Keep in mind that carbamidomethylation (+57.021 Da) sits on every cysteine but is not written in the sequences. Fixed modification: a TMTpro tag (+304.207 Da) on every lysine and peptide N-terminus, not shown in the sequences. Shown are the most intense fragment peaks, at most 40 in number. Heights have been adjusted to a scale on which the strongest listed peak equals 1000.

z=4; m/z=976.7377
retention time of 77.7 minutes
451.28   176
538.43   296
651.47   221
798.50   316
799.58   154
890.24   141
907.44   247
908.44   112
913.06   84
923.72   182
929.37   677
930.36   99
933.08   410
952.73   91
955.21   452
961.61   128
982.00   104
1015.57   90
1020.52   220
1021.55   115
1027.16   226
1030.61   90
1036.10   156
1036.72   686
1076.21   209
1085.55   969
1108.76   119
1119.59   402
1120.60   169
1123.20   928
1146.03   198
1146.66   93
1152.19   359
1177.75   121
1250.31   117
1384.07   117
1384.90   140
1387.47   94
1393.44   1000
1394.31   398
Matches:
- CQQEGLVPEGGVEEERDHWQQFYFLSK 90%
PTMs: only the fixed ones
Elemental formula: C162[13C]14H261N41[15N]4O53S
Matched intensity: 65%
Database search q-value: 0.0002
Protein match: F-box only protein 2 (FBXO2, Q9UK22)
Taxon: Homo sapiens
Ion assignments:
451.28   176 = y1
538.43   296 = y2
651.47   221 = y3
798.50   316 = y4
799.58   154 = y4 iso1
890.24   141 = ?
907.44   247 = b5
908.44   112 = b5 iso1
913.06   84 = ?
923.72   182 = ?
929.37   677 = y20+++
930.36   99 = ?
933.08   410 = b21+++
952.73   91 = ?
955.21   452 = ?
961.61   128 = y5
982.00   104 = b22+++
1015.57   90 = ?
1020.52   220 = b6
1021.55   115 = b6 iso1
1027.16   226 = ?
1030.61   90 = ?
1036.10   156 = ?
1036.72   686 = ?
1076.21   209 = ?
1085.55   969 = b24+++
1108.76   119 = ?
1119.59   402 = b7
1120.60   169 = b7 iso1
1123.20   928 = b25+++
1146.03   198 = ?
1146.66   93 = ?
1152.19   359 = b26+++
1177.75   121 = b18++
1250.31   117 = ?
1384.07   117 = ?
1384.90   140 = ?
1387.47   94 = ?
1393.44   1000 = y20++
1394.31   398 = ?

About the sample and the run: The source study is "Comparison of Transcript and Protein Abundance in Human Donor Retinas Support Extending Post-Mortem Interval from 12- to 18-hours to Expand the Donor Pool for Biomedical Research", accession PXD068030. In terms of species, the sample is from Homo sapiens. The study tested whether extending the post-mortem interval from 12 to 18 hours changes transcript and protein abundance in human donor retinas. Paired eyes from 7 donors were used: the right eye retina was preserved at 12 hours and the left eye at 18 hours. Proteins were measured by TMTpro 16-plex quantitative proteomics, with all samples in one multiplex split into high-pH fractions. Experimental condition: material: retina (macular punch inferior to fovea); mixed in multiplex: post-mortem interval 12 h and 18 h, 7 donors; fraction: high pH fraction 27% acetonitrile. Protease used: trypsin. Instrument = Orbitrap Eclipse; fragmentation = CID. Fragment masses are of low resolution, good to about 0.5 m/z.